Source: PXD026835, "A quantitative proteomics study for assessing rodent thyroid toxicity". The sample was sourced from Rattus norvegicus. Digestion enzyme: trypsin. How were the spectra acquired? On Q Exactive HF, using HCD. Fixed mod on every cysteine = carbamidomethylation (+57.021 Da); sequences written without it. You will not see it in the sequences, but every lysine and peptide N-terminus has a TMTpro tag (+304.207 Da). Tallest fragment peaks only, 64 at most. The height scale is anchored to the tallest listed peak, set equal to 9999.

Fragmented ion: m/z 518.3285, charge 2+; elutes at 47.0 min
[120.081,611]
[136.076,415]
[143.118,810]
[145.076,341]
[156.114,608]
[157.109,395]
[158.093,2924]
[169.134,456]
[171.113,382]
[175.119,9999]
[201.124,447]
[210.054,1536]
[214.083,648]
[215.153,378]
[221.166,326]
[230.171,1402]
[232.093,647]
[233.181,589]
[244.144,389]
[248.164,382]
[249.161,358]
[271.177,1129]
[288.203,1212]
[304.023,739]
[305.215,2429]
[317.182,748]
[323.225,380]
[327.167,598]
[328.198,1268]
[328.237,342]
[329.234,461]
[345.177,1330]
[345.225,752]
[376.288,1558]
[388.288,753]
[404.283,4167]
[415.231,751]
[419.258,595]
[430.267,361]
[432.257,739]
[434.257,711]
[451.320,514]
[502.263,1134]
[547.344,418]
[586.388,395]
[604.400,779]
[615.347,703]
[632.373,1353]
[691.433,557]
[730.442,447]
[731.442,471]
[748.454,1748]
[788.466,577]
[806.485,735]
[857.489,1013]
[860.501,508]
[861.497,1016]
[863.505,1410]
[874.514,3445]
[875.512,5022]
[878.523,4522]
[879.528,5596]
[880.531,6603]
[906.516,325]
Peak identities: y1 +R at 175.119 | y2 +L at 288.203 | y3 +G at 345.225 | y4 +S at 432.257 | y6 +IS at 632.373 | b1 +V at 404.283 | b3 +IS at 604.400 | b4 +S at 691.433 | b5 +G at 748.454 | y1-H2O at 157.109 | y1-NH3 at 158.093 | y2-NH3 at 271.177 | y3-NH3 at 328.198 | y4-NH3 at 415.231 | y5-NH3 at 502.263 | y6-NH3 at 615.347 | b3-H2O at 586.388 | b5-H2O at 730.442 | a1 at 376.288 | int SSG-H2O at 214.083 | int SSG at 232.093 | int ISSG at 345.177 | intact tag at 305.215
Candidates:
#1 VISSGLR: 98%
Modifications: only the fixed ones; Mass error: +1.5 ppm; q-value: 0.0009; Species: Rattus norvegicus